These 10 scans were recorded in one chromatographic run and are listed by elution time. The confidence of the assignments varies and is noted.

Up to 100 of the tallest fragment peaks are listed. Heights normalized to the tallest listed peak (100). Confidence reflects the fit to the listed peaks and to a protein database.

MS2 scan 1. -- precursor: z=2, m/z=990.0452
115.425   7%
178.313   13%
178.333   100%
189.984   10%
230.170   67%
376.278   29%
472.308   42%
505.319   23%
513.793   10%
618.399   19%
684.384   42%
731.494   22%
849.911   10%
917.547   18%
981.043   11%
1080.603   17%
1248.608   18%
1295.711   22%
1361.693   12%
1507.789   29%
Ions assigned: y1 +K[+229.1629] at 376.278, y2 +E at 505.319, y3 +I at 618.399, y4 +L at 731.494, y6 +GE at 917.547, y7 +Y at 1080.603, y9 +SQ at 1295.711, y11 +PD at 1507.789, b2 +K[+229.1629]N at 472.308, b4 +PD at 684.384, b9 at 1248.608, b10 +L at 1361.693, precursor-H2O++ at 981.043, tag ion at 230.170
Suggested sequence: K[+229.1629]NPDSQYGELIEK[+229.1629]
Confidence: 85%
Lower-ranked matches: [+229.1629]-KNPDSQYGELIEK[+229.1629], 15%
PTMs: a TMT 6/10/11-plex tag on K1 and a TMT 6/10/11-plex tag on K13
Intensity explained: 71%
Neutral mass: 1978.076 Da

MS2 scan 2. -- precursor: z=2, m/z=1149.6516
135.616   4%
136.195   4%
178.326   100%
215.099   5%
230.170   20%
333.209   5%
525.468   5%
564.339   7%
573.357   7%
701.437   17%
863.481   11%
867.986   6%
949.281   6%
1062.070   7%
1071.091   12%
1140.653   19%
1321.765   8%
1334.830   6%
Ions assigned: y3 +MGK[+229.1629] at 564.339, y8 at 1321.765, b4 at 701.437, b7 +FEK[+229.1629] at 1334.830, b11++ at 867.986, precursor-H2O++ at 1140.653, tag ion at 230.170
Suggested sequence: TIEK[+229.1629]FEK[+229.1629]EAAEMGK[+229.1629]
Confidence: 75%
Neutral mass: 2297.289 Da

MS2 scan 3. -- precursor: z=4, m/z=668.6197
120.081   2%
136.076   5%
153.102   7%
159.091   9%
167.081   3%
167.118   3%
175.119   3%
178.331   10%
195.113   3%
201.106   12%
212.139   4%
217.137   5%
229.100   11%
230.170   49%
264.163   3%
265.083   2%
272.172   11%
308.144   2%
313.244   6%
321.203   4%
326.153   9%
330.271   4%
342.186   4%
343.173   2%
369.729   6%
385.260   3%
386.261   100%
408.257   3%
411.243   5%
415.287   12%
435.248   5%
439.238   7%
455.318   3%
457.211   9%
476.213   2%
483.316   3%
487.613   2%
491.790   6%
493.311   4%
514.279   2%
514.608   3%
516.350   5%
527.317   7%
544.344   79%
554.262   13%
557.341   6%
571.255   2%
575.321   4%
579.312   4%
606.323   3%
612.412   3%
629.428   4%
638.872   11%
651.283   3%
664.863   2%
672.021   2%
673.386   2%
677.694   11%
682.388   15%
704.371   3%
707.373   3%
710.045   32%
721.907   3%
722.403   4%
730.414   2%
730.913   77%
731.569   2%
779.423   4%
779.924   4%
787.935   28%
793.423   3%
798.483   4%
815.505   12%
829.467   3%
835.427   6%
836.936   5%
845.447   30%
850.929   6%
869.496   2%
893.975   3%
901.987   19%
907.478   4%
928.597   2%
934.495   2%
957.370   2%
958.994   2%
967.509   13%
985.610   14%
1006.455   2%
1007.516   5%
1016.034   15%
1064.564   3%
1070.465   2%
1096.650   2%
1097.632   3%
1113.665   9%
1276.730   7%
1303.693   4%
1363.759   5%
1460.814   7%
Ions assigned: y1 +R at 175.119, y2 +P at 272.172, y3 +K[+229.1629] at 629.428, y4 +W at 815.505, y4++ at 408.257, y5 +I at 928.597, y6 +G at 985.610, y6++ at 493.311, y7 +Q at 1113.665, y7++ at 557.341, y8 +Y at 1276.730, y8++ at 638.872, y9 +S at 1363.759, y9++ at 682.388, y10 +P at 1460.814, y10++ at 730.913, y10+++ at 487.613, y11++ +N at 787.935, y12++ +D at 845.447, y13++ +I at 901.987, y14++ +M at 967.509, y15++ +P at 1016.034, y15+++ at 677.694, y16++ +P at 1064.564, y16+++ at 710.045, b2 +WK[+229.1629] at 544.344, b3++ +P at 321.203, b4++ +P at 369.729, b5 +M at 869.496, b5++ at 435.248, b6++ +I at 491.790, b8++ +DN at 606.323, y4-NH3 at 798.483, y7-NH3 at 1096.650, y9-H2O++ at 673.386, y10-H2O++ at 721.907, y10-NH3++ at 722.403, y11-NH3++ at 779.423, y12-NH3++ at 836.936, y14-NH3++ at 958.994, y15-NH3++ at 1007.516, b2-NH3 at 527.317, b2-NH3++ at 264.163, b12-NH3++ at 835.427, a2 at 516.350, int. PP-CO at 167.118, int. PP at 195.113, int. PM-CO at 201.106, int. PM at 229.100, int. PPM at 326.153, int. PMI at 342.186, int. PPMI at 439.238, int. K[+229.1629]P at 455.318, int. PMID at 457.211, int. PSYQ at 476.213, int. PPMID at 554.262, int. PMIDN at 571.255, imm Y at 136.076, imm W at 159.091, tag ion at 230.170, y11-NH3++ 13C at 779.924
Suggested sequence: WK[+229.1629]PPMIDNPSYQGIWK[+229.1629]PR
Confidence: 99%
PTMs: a TMT 6/10/11-plex tag on K2 and a TMT 6/10/11-plex tag on K16
Intensity explained: 73%
Neutral mass: 2670.450 Da

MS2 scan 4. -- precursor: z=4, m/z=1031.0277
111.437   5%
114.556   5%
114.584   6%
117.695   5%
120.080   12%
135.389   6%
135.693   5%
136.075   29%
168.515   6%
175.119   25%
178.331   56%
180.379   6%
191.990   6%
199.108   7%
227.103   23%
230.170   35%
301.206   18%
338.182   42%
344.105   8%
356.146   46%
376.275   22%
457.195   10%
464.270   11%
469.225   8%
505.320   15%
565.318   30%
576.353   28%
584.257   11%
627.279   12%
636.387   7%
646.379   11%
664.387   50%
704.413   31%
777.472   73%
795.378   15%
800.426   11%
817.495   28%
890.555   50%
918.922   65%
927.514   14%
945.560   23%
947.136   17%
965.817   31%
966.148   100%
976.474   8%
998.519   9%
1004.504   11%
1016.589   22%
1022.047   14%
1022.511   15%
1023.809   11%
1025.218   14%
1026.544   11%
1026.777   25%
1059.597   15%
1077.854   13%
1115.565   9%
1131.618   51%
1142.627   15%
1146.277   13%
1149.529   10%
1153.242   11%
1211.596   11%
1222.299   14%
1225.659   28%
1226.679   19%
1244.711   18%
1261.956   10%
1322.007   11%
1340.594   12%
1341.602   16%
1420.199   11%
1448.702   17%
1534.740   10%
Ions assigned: y1 +R at 175.119, y2 +Y at 338.182, y12 at 1340.594, y17++ at 918.922, y20++ +LK[+229.1629]D at 1211.596, y25+++ at 965.817, b1 +[+229.1629]-A at 301.206, b2 +Y at 464.270, b3 +T at 565.318, b4 +V at 664.387, b5 +L at 777.472, b6 +L at 890.555, b9 +YGN[+0.9840] at 1225.659, b17++ at 1142.627, b22+++ at 927.514, b4-H2O at 646.379, a4 at 636.387, imm Y at 136.075, tag ion at 230.170, y25+++ 13C at 966.148, y12 13C at 1341.602
Suggested sequence: [+229.1629]-AYTVLLYGN[+0.9840]GPGYVLK[+229.1629]DGARPDVTESESGSPEYR picked at isotope +1
Confidence: 90%
PTMs: a TMT 6/10/11-plex tag on the N-terminus, deamidation on N9 and a TMT 6/10/11-plex tag on K16
Intensity explained: 46%
Neutral mass: 4120.082 Da (M+1 peak)

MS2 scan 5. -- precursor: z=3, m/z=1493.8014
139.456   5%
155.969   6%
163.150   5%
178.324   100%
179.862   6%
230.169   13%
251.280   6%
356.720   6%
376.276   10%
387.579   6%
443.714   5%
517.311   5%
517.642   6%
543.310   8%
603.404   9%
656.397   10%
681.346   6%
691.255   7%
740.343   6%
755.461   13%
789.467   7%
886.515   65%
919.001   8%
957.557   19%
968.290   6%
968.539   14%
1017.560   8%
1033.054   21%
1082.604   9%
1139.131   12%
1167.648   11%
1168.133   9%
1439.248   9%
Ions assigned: y1 +K[+229.1629] at 376.276, y3 +NL at 603.404, y5 +GE at 789.467, y7 +AP at 957.557, b3 +[+229.1629]-GQQ at 543.310, b4 +L at 656.397, b5 +V at 755.461, b6 +M at 886.515, b7 +M at 1017.560, b12++ at 919.001, b13++ +V at 968.539, b14++ +E at 1033.054, b15++ +V at 1082.604, b16++ +L at 1139.131, b17++ +G at 1167.648, tag ion at 230.169
Suggested sequence: [+229.1629]-GQQLVMMPNK[+229.1629]HNVEVLGILSDDVETDTVAPGENLK[+229.1629] picked at isotope +1
Confidence: 90%
PTMs: a TMT 6/10/11-plex tag on the N-terminus, a TMT 6/10/11-plex tag on K10 and a TMT 6/10/11-plex tag on K35
Intensity explained: 54%
Neutral mass: 4478.382 Da (M+1 peak)

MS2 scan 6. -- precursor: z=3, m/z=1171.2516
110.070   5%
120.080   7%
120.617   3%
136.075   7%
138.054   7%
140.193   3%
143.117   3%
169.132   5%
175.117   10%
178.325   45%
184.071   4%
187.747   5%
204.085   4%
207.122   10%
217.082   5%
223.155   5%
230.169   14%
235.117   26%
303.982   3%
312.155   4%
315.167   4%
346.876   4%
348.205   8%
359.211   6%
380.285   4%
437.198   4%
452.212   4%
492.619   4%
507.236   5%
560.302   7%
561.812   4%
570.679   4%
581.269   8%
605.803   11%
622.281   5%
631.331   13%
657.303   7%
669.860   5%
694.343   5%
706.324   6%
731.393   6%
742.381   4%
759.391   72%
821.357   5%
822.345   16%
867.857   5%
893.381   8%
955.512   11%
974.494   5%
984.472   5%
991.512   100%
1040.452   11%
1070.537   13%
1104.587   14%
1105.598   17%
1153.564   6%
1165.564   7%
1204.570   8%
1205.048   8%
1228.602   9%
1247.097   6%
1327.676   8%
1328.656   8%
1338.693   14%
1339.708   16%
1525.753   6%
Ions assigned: y1 +R at 175.117, y5 at 581.269, y6 +L at 694.343, y9 +PSL at 991.512, y10 +I at 1104.587, y12 +PH at 1338.693, y12++ at 669.860, y19++ at 984.472, b3 +[+229.1629]-GSW at 560.302, b4 +A at 631.331, b5 +Q at 759.391, b7 +PV at 955.512, b8 +D at 1070.537, b10 +TG at 1228.602, b11 +V at 1327.676, y9-NH3 at 974.494, b9-H2O at 1153.564, b13-H2O at 1525.753, a5 at 731.393, int. PH-CO at 207.122, int. DT at 217.082, int. PH at 235.117, int. PVD at 312.155, imm H at 110.070, tag ion at 230.169, y10 13C at 1105.598
Suggested sequence: [+229.1629]-GSWAQPVDTGVSEASLGDGEPHIPSLLSMSTR picked at isotope +1
Confidence: 90%
PTMs: a TMT 6/10/11-plex tag on the N-terminus
Intensity explained: 58%
Neutral mass: 3510.733 Da (M+1 peak)

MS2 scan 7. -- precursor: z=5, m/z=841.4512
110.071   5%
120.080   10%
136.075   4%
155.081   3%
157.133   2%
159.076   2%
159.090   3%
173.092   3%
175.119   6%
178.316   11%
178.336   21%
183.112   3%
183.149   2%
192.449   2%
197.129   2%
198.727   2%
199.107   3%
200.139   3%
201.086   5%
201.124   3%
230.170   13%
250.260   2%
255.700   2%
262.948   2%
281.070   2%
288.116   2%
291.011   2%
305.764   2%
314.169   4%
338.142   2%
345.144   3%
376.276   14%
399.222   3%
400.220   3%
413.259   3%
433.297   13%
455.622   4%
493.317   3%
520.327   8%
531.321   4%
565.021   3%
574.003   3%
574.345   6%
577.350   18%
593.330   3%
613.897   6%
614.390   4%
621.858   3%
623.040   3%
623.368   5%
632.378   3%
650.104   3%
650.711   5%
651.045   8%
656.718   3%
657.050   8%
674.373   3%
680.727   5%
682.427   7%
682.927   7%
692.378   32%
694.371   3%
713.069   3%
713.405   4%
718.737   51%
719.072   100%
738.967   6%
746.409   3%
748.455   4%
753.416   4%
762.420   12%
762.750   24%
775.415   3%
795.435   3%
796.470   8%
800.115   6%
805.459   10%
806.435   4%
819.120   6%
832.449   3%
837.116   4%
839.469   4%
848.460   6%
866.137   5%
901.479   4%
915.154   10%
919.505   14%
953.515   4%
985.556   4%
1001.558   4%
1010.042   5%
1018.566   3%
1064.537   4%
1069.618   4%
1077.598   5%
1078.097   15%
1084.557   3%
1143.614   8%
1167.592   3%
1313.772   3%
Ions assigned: y1 +K[+229.1629] at 376.276, y2 +G at 433.297, y3 +S at 520.327, y4 +G at 577.350, y5 +N[+0.9840] at 692.378, y6 +L at 805.459, y7 +N at 919.505, y8 +V at 1018.566, b8++ at 613.897, b9++ +H at 682.427, b10++ +I at 738.967, b11++ +D at 796.470, b11+++ at 531.321, b12+++ +Q at 574.003, b13+++ +F at 623.040, b14+++ +T at 656.718, b16++ +AD at 1077.598, b16+++ at 718.737, b17+++ +M at 762.420, b18+++ +L at 800.115, b19+++ +G at 819.120, y5-H2O at 674.373, y7-H2O at 901.479, y8-NH3 at 1001.558, int. TAD at 288.116, int. AEL at 314.169, imm H at 110.071, imm F at 120.080, tag ion at 230.170, b14+++ 13C at 657.050, b9++ 13C at 682.927, b16+++ 13C at 719.072, b17+++ 13C at 762.750, b16++ 13C at 1078.097
Suggested sequence: [+229.1629]-TIGTK[+229.1629]PVAHIDQFTADMLGSAELAEEVNLN[+0.9840]GSGK[+229.1629] picked at isotope +1
Confidence: 90%
PTMs: a TMT 6/10/11-plex tag on the N-terminus, a TMT 6/10/11-plex tag on K5, deamidation on N30 and a TMT 6/10/11-plex tag on K34
Intensity explained: 62%
Neutral mass: 4202.220 Da (M+1 peak)

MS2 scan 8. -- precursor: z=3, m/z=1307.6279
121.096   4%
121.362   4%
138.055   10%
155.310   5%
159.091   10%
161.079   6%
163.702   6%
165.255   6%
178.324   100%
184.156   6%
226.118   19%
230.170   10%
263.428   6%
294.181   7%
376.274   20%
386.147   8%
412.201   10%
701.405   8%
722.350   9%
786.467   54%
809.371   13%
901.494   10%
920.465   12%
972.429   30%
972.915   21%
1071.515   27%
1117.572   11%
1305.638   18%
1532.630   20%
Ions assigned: y1 +K[+229.1629] at 376.274, y5 at 786.467, y6 +D at 901.494, y8 +SE at 1117.572, y10 +ST at 1305.638, b5 at 722.350, b6 +S at 809.371, b7 +Y at 972.429, b8 +V at 1071.515, b12 at 1532.630, int. PQ at 226.118, int. C[+57.0215]PQ at 386.147, int. PQW at 412.201, imm W at 159.091, tag ion at 230.170
Suggested sequence: [+229.1629]-FC[+57.0215]AGGSYVGEDC[+57.0215]PQWM[+15.9949]VPITISTSEDPNQAK[+229.1629] picked at isotope +2
Confidence: 80%
Neutral mass: 3919.862 Da (M+2 peak)

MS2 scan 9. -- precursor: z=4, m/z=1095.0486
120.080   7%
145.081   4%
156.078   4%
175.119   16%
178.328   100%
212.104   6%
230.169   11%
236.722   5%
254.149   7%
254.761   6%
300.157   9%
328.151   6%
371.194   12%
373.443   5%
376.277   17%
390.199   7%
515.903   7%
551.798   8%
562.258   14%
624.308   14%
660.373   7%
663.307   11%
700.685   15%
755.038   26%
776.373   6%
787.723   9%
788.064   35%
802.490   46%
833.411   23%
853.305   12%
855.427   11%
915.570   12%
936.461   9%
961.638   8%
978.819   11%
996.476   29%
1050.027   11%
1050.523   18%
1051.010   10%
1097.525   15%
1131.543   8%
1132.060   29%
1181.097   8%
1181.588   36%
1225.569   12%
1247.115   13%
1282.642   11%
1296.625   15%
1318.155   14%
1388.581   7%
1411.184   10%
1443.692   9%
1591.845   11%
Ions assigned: y1 +R at 175.119, y5 at 562.258, y6 +T at 663.307, y8 +GL at 833.411, y9 +Y at 996.476, y10 +T at 1097.525, y11 +Q at 1225.569, y12 +A at 1296.625, y13 +F at 1443.692, b1 +[+229.1629]-C[+57.0215] at 390.199, b3 +PH at 624.308, b14++ at 936.461, b16++ +LD at 1050.523, b16+++ at 700.685, b17++ +Y at 1132.060, b17+++ at 755.038, b18++ +V at 1181.588, b18+++ at 788.064, b19++ +M at 1247.115, b20++ +A at 1282.642, b20+++ at 855.427, b21++ +A at 1318.155, int. NP at 212.104, imm F at 120.080, tag ion at 230.169
Suggested sequence: [+229.1629]-C[+57.0215]PHPLTFDVNNPLHLDYVMAAANLFAQTYGLTGSQDR picked at isotope +1
Confidence: 70%
Lower-ranked matches: [+229.1629]-C[+57.0215]PHPLTFDVNNPLHLDYVMAAAN[+0.9840]LFAQTYGLTGSQDR, 20%
Neutral mass: 4376.165 Da (M+1 peak)

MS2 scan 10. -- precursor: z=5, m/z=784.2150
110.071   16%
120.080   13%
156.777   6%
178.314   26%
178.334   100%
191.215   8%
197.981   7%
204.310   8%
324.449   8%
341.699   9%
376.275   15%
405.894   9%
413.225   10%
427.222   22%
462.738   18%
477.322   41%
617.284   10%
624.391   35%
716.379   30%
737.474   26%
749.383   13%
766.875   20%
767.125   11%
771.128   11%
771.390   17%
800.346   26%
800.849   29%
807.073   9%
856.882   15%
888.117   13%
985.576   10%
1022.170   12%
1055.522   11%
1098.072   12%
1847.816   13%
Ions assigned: y1 +K[+229.1629] at 376.275, y2 +T at 477.322, y3 +F at 624.391, y4 +L at 737.474, b4 at 716.379, b5++ +H at 427.222, b6++ +A at 462.738, b12++ at 800.346, b13++ +I at 856.882, b14+++ +H at 617.284, b17+++ +VLK[+229.1629] at 807.073, b19+++ +QD at 888.117, imm H at 110.071, imm F at 120.080, b12++ 13C at 800.849
Suggested sequence: [+229.1629]-QQTQ[+0.9840]HAVEGDC[+57.0215]DIHVLK[+229.1629]QDGQFSVLFTK[+229.1629]
Confidence: 30%
Lower-ranked matches: [+229.1629]-QQ[+0.9840]TQHAVEGDC[+57.0215]DIHVLK[+229.1629]QDGQFSVLFTK[+229.1629], 30%; [+229.1629]-Q[+0.9840]QTQHAVEGDC[+57.0215]DIHVLK[+229.1629]QDGQFSVLFTK[+229.1629], 30%
Neutral mass: 3916.039 Da

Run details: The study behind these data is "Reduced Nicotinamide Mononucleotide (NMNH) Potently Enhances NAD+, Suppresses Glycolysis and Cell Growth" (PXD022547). The origin of the sample is Homo sapiens. Recorded for this sample: material: cultured cells. Digestion protease: trypsin. The instrument in this experiment was Orbitrap Fusion Lumos; ions were fragmented by HCD.